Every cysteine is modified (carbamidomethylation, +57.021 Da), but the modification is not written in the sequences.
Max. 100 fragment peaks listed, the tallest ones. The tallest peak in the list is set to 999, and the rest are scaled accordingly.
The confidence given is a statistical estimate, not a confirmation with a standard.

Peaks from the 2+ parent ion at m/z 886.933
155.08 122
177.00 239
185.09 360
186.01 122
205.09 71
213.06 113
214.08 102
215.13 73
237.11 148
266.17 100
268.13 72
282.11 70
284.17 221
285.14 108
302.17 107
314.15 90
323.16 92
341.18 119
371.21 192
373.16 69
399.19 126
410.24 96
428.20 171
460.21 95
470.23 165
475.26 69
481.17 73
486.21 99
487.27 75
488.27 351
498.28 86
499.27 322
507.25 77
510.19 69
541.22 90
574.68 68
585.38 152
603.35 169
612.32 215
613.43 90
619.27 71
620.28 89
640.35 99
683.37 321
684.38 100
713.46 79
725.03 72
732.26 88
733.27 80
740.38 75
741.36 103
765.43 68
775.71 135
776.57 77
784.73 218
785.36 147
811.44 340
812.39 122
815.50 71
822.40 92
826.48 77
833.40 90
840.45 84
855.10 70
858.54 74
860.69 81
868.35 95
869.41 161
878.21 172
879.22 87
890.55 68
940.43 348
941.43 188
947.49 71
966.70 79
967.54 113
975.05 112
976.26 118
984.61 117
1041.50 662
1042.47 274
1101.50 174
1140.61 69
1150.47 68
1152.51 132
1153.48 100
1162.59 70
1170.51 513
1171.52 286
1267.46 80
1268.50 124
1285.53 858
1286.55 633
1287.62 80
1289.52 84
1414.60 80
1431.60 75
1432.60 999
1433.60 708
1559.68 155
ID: GFK[Label:13C(6)15N(2)]FDETEQALANER[Label:13C(6)15N(4)] (99%)
PTMs: a heavy SILAC label on K3 and a heavy SILAC label on R15; Chemical formula: C64[13C]12H115N15[15N]6O27; Matched intensity: 63%; Cleavages seen: 14 of 14; Protein: Probable ATP-dependent RNA helicase DDX46 (DDX46, Q7L014); Protein's organism: Homo sapiens; Neutral mass: 1771.851 Da; Order not fixed by the main ion series: none
Peaks accounted for:
185.09 → y1
314.15 → y2
428.20 → y3
499.27 → y4
612.32 → y5
683.37 → y6
811.44 → y7
940.43 → y8
1041.50 → y9
1170.51 → y10
1285.53 → y11
1432.60 → y12
858.54 → y14 2+
205.09 → b2
341.18 → b3
488.27 → b4
603.35 → b5
732.26 → b6
833.40 → b7
410.24 → y3-H2O
481.17 → y4-H2O
1152.51 → y10-H2O
1268.50 → y11-NH3
1414.60 → y12-H2O
323.16 → b3-H2O
470.23 → b4-H2O
585.38 → b5-H2O
815.50 → b7-H2O
177.00 → a2
460.21 → a4
1431.60 → a13
878.21 → precursor-H2O 2+
613.43 → y5 isotope
684.38 → y6 isotope
812.39 → y7 isotope
941.43 → y8 isotope
1042.47 → y9 isotope
1171.52 → y10 isotope
1286.55 → y11 isotope
1433.60 → y12 isotope

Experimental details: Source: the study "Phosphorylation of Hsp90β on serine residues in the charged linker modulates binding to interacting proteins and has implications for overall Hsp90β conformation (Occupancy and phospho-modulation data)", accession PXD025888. The sample derives from Homo sapiens. Acquisition was done on Orbitrap Fusion. Fragment tolerance: 0.5 m/z.